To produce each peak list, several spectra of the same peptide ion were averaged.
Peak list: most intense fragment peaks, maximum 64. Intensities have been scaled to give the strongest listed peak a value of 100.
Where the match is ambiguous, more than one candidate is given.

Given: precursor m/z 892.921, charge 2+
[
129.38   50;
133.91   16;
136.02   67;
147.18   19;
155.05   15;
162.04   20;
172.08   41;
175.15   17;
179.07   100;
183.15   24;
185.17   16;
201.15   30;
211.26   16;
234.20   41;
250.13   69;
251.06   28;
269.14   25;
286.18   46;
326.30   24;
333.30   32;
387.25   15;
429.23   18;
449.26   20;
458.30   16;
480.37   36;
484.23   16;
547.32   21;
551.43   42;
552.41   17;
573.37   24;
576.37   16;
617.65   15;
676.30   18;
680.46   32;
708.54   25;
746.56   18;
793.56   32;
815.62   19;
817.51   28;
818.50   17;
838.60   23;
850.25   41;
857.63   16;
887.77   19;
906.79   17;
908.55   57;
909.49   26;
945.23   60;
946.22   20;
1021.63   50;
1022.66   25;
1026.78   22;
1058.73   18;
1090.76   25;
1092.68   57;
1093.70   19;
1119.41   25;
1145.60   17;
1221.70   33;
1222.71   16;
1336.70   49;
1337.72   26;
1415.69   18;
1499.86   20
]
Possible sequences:
* NGNYDEALDLEAFVSK: confident, 99%
Modifications: none
Chemical formula: C78H117N19O29
Intensity explained: 47%
Fragment matches:
m/z 147.18: y1
m/z 234.20: y2
m/z 333.30: y3
m/z 480.37: y4
m/z 551.43: y5
m/z 680.46: y6
m/z 793.56: y7
m/z 908.55: y8
m/z 1021.63: y9
m/z 1092.68: y10
m/z 1221.70: y11
m/z 1336.70: y12
m/z 1499.86: y13
m/z 172.08: b2
m/z 286.18: b3
m/z 449.26: b4
m/z 155.05: b2-NH3
m/z 269.14: b3-NH3
m/z 676.30: b6-NH3
m/z 136.02: imm. Y
m/z 552.41: y5 isotope
m/z 909.49: y8 isotope
m/z 1022.66: y9 isotope
m/z 1093.70: y10 isotope
m/z 1222.71: y11 isotope
m/z 1337.72: y12 isotope

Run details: Sample from Zea mays. For these spectra the fragmentation method was HCD. Fragments were measured at unit resolution, so match them within 0.5 m/z.